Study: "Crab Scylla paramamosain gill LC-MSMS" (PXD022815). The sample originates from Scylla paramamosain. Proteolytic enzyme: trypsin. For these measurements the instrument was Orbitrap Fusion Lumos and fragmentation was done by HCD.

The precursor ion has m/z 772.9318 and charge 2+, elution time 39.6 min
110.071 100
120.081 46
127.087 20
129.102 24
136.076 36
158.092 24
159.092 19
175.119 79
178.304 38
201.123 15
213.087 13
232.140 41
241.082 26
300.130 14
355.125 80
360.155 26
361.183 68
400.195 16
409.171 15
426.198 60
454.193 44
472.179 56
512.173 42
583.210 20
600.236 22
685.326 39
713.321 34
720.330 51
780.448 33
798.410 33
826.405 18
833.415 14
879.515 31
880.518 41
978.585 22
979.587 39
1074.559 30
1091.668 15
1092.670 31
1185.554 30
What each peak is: 110.07 imm. H, 158.09 y1-NH3, 175.12 y1, 213.09 a2, 241.08 b2, 355.13 b3, 426.20 a4, 454.19 b4, 780.45 y7, 879.52 y8, 978.59 y9, 1091.67 y10
Candidate sequences:
- (-17.03)-QENVLVVGHQAVLR | near certain, 99%
Modifications: cyclisation to pyroglutamate on the N-terminus; Theoretical neutral mass: 1543.8471 Da; Bond coverage: 7 of 13; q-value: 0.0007; From protein: 6-phosphofructo-2-kinase domain-containing protein (O3P69_005362, A0AAW0UBQ6); Protein positions: 236-249; Precursor neutral mass: 1543.849 Da; Residues the ladder does not order: Q1-E2, G8-L13